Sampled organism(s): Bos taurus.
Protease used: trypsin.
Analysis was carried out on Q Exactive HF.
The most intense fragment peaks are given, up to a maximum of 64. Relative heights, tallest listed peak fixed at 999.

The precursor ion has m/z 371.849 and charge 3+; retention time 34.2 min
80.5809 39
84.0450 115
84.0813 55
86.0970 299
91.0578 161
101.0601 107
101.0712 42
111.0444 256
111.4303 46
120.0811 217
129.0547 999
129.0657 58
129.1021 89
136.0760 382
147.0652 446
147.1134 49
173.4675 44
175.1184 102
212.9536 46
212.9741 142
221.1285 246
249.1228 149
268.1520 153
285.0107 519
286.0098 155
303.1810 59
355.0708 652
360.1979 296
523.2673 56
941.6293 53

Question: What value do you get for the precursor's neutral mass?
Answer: That works out to 1112.525 Da: (m/z − 1.00728) × 3.

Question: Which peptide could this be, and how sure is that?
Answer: TFVDQYGQR
ID confidence: 0.99

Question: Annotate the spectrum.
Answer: 136.08: Imm-Y; 360.20: y3; 221.13: a2; 120.08: Imm-F; 249.12: b2; 84.05: Imm-Q-NH3; 175.12: y1; 101.07: Imm-Q

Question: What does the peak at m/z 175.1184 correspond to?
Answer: It is y1 at m/z 175.1184: the last residue (R), charge 1+.

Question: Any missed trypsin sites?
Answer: The peptide contains none.

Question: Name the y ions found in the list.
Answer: y1 and y3.

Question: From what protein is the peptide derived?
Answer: Calbindin (CALB1, P04467), residues 60 to 68.